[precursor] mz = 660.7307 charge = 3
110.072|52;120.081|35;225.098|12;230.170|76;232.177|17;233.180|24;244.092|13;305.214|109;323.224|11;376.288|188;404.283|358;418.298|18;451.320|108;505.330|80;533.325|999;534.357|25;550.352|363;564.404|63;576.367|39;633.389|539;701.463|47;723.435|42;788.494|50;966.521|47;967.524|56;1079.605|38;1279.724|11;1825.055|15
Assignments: y1 +K(tmtpro) (451.32), y2 +I (564.40), y3 +H (701.46), y4 +S (788.49), b1 +(tmtpro)-L (418.30), b2 +S (505.33), b3 +A (576.37), b4 +F (723.44), b6 +QD (966.52), b7 +I (1079.61), b9 +IS (1279.72), H immonium (110.07), F immonium (120.08), cleaved tag (305.21), b6 13C (967.52)
Candidate: (tmtpro)-LSAFQDIISHIK(tmtpro)
Chance of being right: 0.99
PTMs: a TMTpro tag on the N-terminus and a TMTpro tag on K12
Monoisotopic mass: 1979.1701 Da
Precursor mass error: +0.1 ppm
Backbone bonds with an ion: 10 of 11
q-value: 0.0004
Precursor neutral mass: 1979.170 Da

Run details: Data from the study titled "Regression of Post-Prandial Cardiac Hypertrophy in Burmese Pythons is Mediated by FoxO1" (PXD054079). The specimen is from Python bivittatus. Experimental condition: material: heart ventricle tissue; mixed: pooled feeding timepoints (TMT multiplex). Cleaved with trypsin. Instrument: Q Exactive HF-X. Fragments with a clear isotope pattern were recalculated as singly charged ions.